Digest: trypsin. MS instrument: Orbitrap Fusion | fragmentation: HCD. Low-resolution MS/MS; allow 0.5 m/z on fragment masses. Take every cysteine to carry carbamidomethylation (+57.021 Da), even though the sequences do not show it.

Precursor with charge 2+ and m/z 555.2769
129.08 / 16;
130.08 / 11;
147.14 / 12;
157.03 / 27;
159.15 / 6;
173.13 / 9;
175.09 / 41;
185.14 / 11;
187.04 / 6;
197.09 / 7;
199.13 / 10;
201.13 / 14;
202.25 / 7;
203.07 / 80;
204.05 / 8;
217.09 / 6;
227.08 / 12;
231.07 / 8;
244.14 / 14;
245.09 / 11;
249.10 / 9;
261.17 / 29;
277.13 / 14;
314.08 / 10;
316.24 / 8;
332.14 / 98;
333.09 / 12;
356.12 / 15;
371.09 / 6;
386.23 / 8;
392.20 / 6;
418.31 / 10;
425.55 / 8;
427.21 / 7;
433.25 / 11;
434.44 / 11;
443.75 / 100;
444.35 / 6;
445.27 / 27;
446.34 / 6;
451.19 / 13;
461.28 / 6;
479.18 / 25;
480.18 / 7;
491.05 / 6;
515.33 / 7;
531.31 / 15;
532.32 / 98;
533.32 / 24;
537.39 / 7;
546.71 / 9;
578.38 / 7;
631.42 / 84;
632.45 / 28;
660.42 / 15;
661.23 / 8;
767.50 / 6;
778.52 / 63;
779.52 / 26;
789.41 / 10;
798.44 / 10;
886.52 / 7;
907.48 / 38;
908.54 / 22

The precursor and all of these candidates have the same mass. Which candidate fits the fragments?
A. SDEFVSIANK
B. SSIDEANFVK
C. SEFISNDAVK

Answer: A

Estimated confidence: near certain
Fragment ions: 147.14: y1; 261.17: y2; 445.27: y4; 532.32: y5; 631.42: y6; 316.24: y6++; 778.52: y7; 907.48: y8; 203.07: b2; 479.18: b4; 578.38: b5; 129.08: y1-H2O; 244.14: y2-NH3; 427.21: y4-H2O; 515.33: y5-NH3; 185.14: b2-H2O; 314.08: b3-H2O; 461.28: b4-H2O; 175.09: a2; 451.19: a4; 332.14: b3 or y3; 446.34: y4 iso1; 480.18: b4 iso1; 533.32: y5 iso1; 632.45: y6 iso1; 779.52: y7 iso1; 908.54: y8 iso1